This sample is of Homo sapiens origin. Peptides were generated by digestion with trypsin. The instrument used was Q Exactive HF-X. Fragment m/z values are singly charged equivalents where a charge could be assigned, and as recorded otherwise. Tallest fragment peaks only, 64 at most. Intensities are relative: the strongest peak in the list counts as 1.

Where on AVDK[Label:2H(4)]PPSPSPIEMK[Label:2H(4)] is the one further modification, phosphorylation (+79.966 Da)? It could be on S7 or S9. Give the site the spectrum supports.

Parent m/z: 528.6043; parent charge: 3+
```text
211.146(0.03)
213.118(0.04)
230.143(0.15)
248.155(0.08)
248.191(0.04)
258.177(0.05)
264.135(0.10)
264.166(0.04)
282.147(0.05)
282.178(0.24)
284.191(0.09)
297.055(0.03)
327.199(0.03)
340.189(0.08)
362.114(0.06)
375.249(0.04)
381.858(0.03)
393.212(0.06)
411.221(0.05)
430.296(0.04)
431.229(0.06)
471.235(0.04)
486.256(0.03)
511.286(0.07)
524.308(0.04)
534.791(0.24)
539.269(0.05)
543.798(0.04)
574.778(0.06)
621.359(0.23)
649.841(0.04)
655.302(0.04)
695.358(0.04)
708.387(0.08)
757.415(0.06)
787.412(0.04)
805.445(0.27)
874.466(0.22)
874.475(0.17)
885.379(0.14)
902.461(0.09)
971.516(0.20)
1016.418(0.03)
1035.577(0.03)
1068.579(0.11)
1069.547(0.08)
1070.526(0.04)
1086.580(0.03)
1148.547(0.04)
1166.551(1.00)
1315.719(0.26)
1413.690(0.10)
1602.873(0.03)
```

AVDK[Label:2H(4)]PPS[Phospho]PSPIEMK[Label:2H(4)], modified at S7. The ions y6 at 708.387 and y7 at 805.445 fit S7 and not S9.

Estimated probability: 0.99
Explained peaks: 282.178 is y2, 411.221 is y3, 524.308 is y4, 621.359 is y5, 708.387 is y6, 805.445 is y7, 1166.551 is y10, 649.841 is y11^2+, 1413.690 is y12, 264.166 is y2-H2O, 393.212 is y3-H2O, 874.466 is y8-H3PO4, 971.516 is y9-H3PO4, 486.256 is y9-H3PO4^2+, 1068.579 is y10-H3PO4, 1148.547 is y10-H2O, 534.791 is y10-H3PO4^2+, 574.778 is y10-H2O^2+, 1315.719 is y12-H3PO4, 211.146 is int. PI, 248.155 is int. DK[Label:2H(4)], 264.135 is int. PSP-H2O, 282.147 is int. PSP, 340.189 is int. PIE, 362.114 is int. PPS[Phospho]